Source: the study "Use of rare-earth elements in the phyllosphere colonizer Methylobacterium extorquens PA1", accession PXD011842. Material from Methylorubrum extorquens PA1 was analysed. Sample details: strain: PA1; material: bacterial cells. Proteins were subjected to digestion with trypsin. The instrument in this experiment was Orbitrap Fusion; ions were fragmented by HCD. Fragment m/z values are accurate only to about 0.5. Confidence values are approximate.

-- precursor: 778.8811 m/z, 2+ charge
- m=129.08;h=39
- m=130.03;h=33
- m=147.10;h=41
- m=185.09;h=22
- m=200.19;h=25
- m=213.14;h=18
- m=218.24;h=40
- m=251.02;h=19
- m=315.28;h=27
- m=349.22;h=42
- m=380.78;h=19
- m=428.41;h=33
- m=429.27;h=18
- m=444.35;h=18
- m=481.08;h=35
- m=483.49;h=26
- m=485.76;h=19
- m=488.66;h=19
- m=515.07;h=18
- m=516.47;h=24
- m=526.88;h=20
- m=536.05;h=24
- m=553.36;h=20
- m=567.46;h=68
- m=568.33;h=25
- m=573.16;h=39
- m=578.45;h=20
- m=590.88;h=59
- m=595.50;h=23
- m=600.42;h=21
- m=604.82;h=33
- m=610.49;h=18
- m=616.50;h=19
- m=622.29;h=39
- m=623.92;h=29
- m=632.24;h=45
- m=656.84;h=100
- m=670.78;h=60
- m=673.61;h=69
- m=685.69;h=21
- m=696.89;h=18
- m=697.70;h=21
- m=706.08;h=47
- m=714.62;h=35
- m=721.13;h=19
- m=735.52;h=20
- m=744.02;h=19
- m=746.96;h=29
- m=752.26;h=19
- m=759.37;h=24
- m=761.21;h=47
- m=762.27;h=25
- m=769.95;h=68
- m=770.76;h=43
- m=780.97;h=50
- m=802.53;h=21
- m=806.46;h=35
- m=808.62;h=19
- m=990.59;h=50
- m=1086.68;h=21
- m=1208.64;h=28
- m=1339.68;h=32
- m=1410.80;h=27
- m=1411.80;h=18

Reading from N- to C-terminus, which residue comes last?
Lysine, i.e. K.

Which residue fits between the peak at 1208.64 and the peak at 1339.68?
A difference of 131.04 is observed; it matches methionine (M), residue mass 131.04.

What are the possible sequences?
AKDREQFDAFMAK
Est. probability: 99%
Other contenders: none close

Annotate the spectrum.
ion	m/z
y1-18	129.08
y1	147.10
b2	200.19
y2	218.24
b3	315.28
y3	349.22
y5	567.46
y5 isotope	568.33
b5	600.42
b10(2+)	604.82
y10(2+)	622.29
b12(2+)	706.08
parent-18(2+)	769.95
b8	990.59
y9	1086.68
b10	1208.64
b11	1339.68
b12	1410.80
b12 isotope	1411.80

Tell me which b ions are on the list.
b2, b3, b5, b8, b10, b11 and b12.

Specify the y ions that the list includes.
y1, y2, y3, y5, y9 and y10.

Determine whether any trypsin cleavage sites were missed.
The count is 2, after K2 and R4.

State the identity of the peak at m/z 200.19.
The signal at m/z 200.19 corresponds to b2, namely the first 2 residues (AK), charge 1+.